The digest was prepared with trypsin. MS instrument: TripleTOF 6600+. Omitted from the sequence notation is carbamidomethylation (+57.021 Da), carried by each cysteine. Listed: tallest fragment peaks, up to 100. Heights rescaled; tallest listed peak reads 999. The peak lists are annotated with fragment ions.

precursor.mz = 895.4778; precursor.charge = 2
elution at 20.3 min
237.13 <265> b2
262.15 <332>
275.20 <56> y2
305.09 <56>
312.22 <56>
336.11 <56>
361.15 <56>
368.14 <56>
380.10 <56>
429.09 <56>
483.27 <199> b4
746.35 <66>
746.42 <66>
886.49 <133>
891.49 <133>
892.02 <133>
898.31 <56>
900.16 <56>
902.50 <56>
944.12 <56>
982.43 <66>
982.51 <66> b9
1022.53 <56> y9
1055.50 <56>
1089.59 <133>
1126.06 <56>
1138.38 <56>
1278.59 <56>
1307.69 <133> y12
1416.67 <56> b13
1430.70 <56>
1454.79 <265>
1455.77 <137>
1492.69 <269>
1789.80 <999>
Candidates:
1. HVVFGEVVDGYDVVKK - high
PTMs: none
Precursor error: +0.0 ppm
Share of listed intensity explained: 19%
Bonds covered: 6 of 15
Observed mass: 1788.941 Da
Order not shown by the fragments: H1-V2, V3-F4, G5-V7, V8-D9, G10-V13